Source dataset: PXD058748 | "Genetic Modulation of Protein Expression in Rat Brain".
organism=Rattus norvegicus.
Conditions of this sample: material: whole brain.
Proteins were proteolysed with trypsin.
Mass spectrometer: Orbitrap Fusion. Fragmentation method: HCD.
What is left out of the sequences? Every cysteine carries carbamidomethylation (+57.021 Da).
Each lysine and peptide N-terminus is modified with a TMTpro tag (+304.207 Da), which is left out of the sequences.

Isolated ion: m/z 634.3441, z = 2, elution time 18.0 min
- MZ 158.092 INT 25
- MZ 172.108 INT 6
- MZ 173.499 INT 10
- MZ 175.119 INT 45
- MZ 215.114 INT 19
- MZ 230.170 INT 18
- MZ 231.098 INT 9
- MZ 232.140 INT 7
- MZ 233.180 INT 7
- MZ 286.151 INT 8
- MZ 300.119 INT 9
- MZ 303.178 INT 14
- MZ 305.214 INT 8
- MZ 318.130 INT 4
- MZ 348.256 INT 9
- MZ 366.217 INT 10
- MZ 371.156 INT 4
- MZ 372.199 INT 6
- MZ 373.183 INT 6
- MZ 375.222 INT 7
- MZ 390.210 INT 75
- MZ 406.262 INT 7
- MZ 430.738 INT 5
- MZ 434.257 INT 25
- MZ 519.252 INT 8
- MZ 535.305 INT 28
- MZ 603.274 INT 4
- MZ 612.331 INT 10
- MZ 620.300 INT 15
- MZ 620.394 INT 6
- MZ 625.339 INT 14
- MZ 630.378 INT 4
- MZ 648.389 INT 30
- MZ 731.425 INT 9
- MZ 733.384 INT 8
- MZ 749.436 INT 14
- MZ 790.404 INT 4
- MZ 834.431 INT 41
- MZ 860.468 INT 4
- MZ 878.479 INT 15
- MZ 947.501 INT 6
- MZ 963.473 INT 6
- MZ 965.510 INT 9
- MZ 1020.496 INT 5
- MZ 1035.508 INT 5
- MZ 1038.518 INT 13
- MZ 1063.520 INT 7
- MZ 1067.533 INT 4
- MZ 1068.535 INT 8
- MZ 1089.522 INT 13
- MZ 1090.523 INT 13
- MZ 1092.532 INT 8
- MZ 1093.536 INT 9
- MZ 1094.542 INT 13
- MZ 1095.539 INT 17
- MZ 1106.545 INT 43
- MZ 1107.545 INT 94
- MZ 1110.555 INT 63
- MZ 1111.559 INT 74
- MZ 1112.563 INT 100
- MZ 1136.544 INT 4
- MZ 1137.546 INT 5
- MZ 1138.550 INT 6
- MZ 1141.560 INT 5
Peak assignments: y(1) = 175.119, y(2) = 232.140, y(3) = 303.178, y(4) = 390.210, y(5) = 519.252, y(6) = 620.300, y(7) = 733.384, y(8) = 834.431, b(1) = 434.257, b(2) = 535.305, b(3) = 648.389, b(4) = 749.436, b(5) = 878.479, b(6) = 965.510, y(1)-NH3 = 158.092, y(2)-NH3 = 215.114, y(3)-NH3 = 286.151, y(4)-H2O = 372.199, y(4)-NH3 = 373.183, y(6)-NH3 = 603.274, b(3)-H2O = 630.378, b(4)-H2O = 731.425, b(5)-H2O = 860.468, b(6)-H2O = 947.501, a(1) = 406.262, a(3) = 620.394, precursor-H2O++ = 625.339, internal TE = 231.098, internal TES-H2O = 300.119, internal TES = 318.130, intact tag = 305.214
Assignment: ETITESAGR
Match confidence: 0.99
Modifications: only the fixed ones
Elemental formula: C46[13C]7H91N13[15N]2O20
Theoretical neutral mass: 1266.6740 Da
Precursor error: -0.3 ppm
Cleavages seen: 8 of 8
Order taken from the database: none